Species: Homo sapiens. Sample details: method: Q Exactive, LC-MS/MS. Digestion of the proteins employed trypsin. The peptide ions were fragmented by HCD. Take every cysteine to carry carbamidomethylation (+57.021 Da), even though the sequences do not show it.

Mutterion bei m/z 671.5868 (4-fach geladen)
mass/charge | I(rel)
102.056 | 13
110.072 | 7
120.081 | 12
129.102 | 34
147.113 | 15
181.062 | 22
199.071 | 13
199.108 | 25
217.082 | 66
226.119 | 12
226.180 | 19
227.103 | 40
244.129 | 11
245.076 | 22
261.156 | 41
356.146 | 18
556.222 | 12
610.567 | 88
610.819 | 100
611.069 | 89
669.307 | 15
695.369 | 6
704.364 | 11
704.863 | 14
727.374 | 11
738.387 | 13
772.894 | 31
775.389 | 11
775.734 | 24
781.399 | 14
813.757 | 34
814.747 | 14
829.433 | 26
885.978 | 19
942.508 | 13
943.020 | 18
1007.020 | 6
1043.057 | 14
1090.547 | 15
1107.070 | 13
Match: DEPEEAELILHDALRLAYQTDNK
ID confidence: 0.99
Modified residues: none; Molecular formula: C116H183N31O42; Cleavages seen: 11 of 22; Precursor neutral mass: 2682.318 Da; Order not shown by the fragments: D1-E2, A6-E7, D12-D21
Ions assigned:
102.056 → immonium E
110.072 → immonium H
129.102 → y1-H2O
147.113 → y1
217.082 → a2
244.129 → y2-NH3
245.076 → b2
261.156 → y2
356.146 → internal EPE
556.222 → internal PEEAE
610.567 → y21⁴⁺
610.819 → y21⁴⁺ M+1
611.069 → y21⁴⁺ M+2
669.307 → internal PEEAEL
695.369 → y18³⁺
704.364 → y12²⁺
704.863 → y12²⁺ M+1
738.387 → y19³⁺
772.894 → y13²⁺
781.399 → y20³⁺
813.757 → y21³⁺
829.433 → y14²⁺
885.978 → y15²⁺
942.508 → y16²⁺
1090.547 → y9-H2O
1107.070 → y19²⁺